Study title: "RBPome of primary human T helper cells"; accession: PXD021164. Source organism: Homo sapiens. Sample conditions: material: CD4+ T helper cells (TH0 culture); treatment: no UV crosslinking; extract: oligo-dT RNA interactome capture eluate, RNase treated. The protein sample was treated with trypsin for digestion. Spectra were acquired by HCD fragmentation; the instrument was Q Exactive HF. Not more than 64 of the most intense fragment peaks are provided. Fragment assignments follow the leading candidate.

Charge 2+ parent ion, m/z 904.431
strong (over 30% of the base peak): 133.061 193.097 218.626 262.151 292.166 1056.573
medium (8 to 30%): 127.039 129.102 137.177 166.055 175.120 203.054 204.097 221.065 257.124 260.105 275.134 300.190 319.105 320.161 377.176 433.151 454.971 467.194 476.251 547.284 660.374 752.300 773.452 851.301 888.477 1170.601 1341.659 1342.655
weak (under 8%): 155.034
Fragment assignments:
y1	175.120
y2	262.151
y3	377.176
y4	476.251
y5	547.284
y6	660.374
y7	773.452
y8	888.477
y10	1056.573
y11	1170.601
y13	1341.659
b2	320.161
b3	467.194
b6	752.300
a1	193.097
a2	292.166
int M[Oxidation]GN	319.105
int M[Oxidation]GNN	433.151
y13 iso1	1342.655
Potential peptides:
  [Carbamidomethyl]-YVM[Oxidation]GNNPADLLAVDSR (prob. 70%)
Measured neutral mass: 1806.847 Da